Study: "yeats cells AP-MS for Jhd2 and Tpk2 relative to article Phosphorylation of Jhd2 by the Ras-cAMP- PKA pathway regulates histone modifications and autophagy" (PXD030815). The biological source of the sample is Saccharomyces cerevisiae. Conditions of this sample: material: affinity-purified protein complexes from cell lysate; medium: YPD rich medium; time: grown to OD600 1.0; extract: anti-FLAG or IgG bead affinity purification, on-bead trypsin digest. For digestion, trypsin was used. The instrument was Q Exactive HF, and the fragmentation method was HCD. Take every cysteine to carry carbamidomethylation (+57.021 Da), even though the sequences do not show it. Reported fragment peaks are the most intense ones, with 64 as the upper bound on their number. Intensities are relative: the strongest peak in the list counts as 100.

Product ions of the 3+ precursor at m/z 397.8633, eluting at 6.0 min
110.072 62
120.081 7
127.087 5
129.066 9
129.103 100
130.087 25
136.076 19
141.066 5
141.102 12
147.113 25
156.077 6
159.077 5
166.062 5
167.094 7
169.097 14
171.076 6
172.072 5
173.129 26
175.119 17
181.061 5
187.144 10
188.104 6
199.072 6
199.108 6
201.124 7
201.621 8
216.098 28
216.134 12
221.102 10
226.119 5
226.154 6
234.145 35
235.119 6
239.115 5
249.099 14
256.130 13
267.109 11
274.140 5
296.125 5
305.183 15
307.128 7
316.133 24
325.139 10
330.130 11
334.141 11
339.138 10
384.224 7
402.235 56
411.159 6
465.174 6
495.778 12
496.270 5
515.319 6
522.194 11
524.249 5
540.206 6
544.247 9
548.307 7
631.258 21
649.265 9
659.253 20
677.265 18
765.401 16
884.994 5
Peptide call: EHTDGHIPASK (confidence 99%)
Modified residues: none
Elemental formula: C50H78N16O18
Precursor error: +0.1 ppm
Intensity explained: 59%
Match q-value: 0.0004
Order not shown by the fragments: E1-H2, T3-G5
Peaks accounted for: y1 147.11, y2 234.15, y3 305.18, y4 402.24, y4(2+) 201.62, y5 515.32, b2 267.11, b5 540.21, b6 677.27, b6(2+) 339.14, y1-H2O 129.10, y1-NH3 130.09, y2-H2O 216.13, y4-H2O 384.22, b2-H2O 249.10, b4-H2O 465.17, b5-H2O 522.19, b6-H2O 659.25, b6-H2O(2+) 330.13, a2 239.12, internal-AS-H2O 141.07, internal-PA-CO 141.10, internal-AS 159.08, internal-PA 169.10, internal-PAS 256.13, immonium H 110.07